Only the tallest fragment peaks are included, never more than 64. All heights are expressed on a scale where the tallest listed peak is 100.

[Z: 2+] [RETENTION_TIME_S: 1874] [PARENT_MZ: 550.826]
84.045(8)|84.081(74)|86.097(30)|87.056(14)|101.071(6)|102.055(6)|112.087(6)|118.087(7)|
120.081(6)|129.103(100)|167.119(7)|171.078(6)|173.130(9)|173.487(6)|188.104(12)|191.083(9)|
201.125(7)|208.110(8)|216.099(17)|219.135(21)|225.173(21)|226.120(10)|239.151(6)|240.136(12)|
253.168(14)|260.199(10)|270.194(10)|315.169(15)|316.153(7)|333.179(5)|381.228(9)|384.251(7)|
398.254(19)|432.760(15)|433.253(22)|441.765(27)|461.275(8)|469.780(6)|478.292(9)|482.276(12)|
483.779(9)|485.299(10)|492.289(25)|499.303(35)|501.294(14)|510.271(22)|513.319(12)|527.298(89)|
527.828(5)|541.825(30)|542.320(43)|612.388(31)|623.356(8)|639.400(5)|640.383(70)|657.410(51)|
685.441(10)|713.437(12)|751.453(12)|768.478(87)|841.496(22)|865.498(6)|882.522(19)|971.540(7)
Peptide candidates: {"RLQEIKNTV": "99%"}
Chemical formula: C47H85N15O15
Monoisotopic mass: 1099.6350 Da
Explained intensity: 68%
Bonds covered: 7 of 8
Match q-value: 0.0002
Neutral mass: 1099.637 Da
Stretches of unproven order: R1-L2
Fragment ions: 527.298 [b4] | 768.478 [b6] | 84.081 [Imm-K-NH3] | 640.383 [b5] | 542.320 [precursor-NH3(2+)] | 499.303 [a4] | 612.388 [a5] | 86.097 [Imm-L/I] | 541.825 [precursor-H2O(2+)] | 441.765 [b7(2+)] | 492.289 [b8(2+)] | 510.271 [b4-NH3] | 433.253 [b7-NH3(2+)] | 219.135 [y2] | 398.254 [b3] | 882.522 [b7] | 216.099 [internal NT] | 432.760 [b7-H2O(2+)] | 315.169 [y3-H2O] | 87.056 [Imm-N] | 253.168 [b2-NH3] | 751.453 [b6-NH3] | 188.104 [internal NT-CO] | 270.194 [b2] | 381.228 [b3-NH3] | 483.779 [b8-NH3(2+)] | 461.275 [y4] | 623.356 [b5-NH3] | 84.045 [Imm-E-H2O] | 118.087 [y1] | 201.125 [y2-H2O] | 316.153 [y3-NH3] | 102.055 [Imm-E] | 112.087 [Imm-R-NH3] | 865.498 [b7-NH3] | 101.071 [Imm-Q] | 333.179 [y3]

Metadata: Source species: Homo sapiens. Experimental condition: run type: fraction series; strain: SK-N-MC expressing HLA-A*02:01; material: cells; health: Ewing sarcoma; treatment: interferon gamma; dose: 100 IU/mL; time: 24 h; extract: HLA class I peptides (bb7.2 immunoprecipitation); fraction: 3. Which protease was used? None; the peptides were measured undigested. The spectra come from Orbitrap Fusion, and fragmentation was by HCD.